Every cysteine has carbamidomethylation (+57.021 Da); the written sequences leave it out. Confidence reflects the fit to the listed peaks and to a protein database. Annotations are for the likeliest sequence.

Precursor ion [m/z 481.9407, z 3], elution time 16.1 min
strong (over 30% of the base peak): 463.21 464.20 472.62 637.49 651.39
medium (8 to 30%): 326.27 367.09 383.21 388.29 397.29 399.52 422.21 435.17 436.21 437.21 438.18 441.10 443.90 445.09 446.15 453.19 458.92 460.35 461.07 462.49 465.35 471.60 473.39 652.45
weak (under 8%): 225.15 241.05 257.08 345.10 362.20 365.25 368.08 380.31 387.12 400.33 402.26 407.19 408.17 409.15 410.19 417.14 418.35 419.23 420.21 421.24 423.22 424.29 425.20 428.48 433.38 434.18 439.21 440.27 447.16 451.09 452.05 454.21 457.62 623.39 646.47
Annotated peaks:
* 407.19 = y3
* 651.39 = y5
* 326.27 = y5++
* 637.49 = y10++
* 463.21 = y11+++
* 646.47 = b6
* 397.29 = b7++
* 652.45 = y5 13C
Peptide call: GIKLSFM(+15.99)PFFLK
Confidence in the match: good
Also possible: none found
Modifications: oxidation on M7
Intensity explained: 31%
Bonds covered: 5 of 11
From protein: Lipoamide acyltransferase component of branched-chain alpha-keto acid dehydrogenase complex, mitochondrial (Dbt, P53395)
Protein's organism: Mus musculus

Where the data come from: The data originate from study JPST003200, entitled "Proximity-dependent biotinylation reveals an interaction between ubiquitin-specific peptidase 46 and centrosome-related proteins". Origin (species): Mus musculus. Sample details: strain: Neuro2a; material: cells; treatment: biotin; extract: streptavidin pull-down, SDS-PAGE gel slice, in-gel trypsin digest; method: nanoLC C18, LTQ-Orbitrap Velos Pro, data-dependent CID. Proteolysis: trypsin. Fragment tolerance: 0.5 m/z.